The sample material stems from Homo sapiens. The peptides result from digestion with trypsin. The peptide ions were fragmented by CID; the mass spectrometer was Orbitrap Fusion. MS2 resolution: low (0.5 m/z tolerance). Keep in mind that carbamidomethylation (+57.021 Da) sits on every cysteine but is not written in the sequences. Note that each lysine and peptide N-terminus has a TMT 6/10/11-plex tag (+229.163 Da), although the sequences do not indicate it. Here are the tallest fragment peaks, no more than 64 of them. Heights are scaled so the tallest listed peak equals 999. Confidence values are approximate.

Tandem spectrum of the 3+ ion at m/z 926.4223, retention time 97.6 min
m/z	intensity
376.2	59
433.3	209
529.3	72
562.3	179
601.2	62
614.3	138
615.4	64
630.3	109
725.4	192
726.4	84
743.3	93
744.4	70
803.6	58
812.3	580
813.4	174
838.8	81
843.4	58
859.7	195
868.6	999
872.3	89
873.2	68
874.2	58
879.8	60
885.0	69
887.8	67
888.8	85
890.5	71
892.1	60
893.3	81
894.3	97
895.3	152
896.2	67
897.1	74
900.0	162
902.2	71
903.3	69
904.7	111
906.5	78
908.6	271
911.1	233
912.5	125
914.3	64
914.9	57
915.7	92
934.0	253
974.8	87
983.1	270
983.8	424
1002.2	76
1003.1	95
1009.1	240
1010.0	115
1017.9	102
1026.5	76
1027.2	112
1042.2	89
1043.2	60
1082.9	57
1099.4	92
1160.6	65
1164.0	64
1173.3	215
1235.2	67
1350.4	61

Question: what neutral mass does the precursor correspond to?
Multiplying (m/z − 1.00728) by 3 gives a neutral mass of 2776.245 Da.

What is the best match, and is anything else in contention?
ETDCCNPEDSGQLMVSYEGK
ID confidence: 99%
Also possible: n/a

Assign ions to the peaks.
376.2 y1+ | 433.3 y2+ | 562.3 y3+ | 725.4 y4+ | 812.3 y5+ | 885.0 y14++ | 895.3 b5+ | 1350.4 b9+ | 868.6 b13++ | 934.0 b14++ | 983.8 b15++ | 1027.2 b16++ | 1173.3 b18++ | 1017.9 b16-H2O++ | 1099.4 b17-H2O++ | 1164.0 b18-H2O++ | 726.4 y4+ isotope | 813.4 y5+ isotope | 896.2 b5+ isotope

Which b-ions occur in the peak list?
b5, b9, b13, b14, b15, b16 and b18.

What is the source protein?
Non-lysosomal glucosylceramidase (GBA2, Q9HCG7), residues 56 to 75.

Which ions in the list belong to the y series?
y1, y2, y3, y4, y5 and y14.